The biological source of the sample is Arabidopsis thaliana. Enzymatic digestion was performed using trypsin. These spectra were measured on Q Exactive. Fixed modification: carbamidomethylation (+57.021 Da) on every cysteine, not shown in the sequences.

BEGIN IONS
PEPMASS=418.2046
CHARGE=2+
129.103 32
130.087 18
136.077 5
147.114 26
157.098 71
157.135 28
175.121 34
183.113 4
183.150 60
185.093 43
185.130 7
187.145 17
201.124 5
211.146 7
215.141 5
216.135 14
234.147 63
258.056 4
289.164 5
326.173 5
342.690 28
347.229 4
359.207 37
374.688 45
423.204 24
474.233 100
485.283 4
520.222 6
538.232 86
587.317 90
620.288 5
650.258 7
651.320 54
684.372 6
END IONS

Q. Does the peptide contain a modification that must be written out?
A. Yes. To report: oxidation on M6.

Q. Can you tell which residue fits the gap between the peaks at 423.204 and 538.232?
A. The residue mass of aspartate (D) is 115.027, which matches the gap of 115.028.

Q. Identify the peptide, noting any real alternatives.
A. SPIDTM[+15.9949]R
Assignment confidence: 99%

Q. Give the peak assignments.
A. 175.121 (y1+), 423.204 (y3+), 538.232 (y4+), 651.320 (y5+), 374.688 (y6++), 185.093 (b2+), 359.207 (y3-CH4SO+), 474.233 (y4-CH4SO+), 520.222 (y4-H2O+), 587.317 (y5-CH4SO+), 684.372 (y6-CH4SO+), 342.690 (y6-CH4SO++), 157.098 (a2+), 326.173 (PID internal)

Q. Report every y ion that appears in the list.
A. y1, y3, y4, y5 and y6.

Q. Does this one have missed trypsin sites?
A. None present.

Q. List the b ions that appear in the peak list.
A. b2.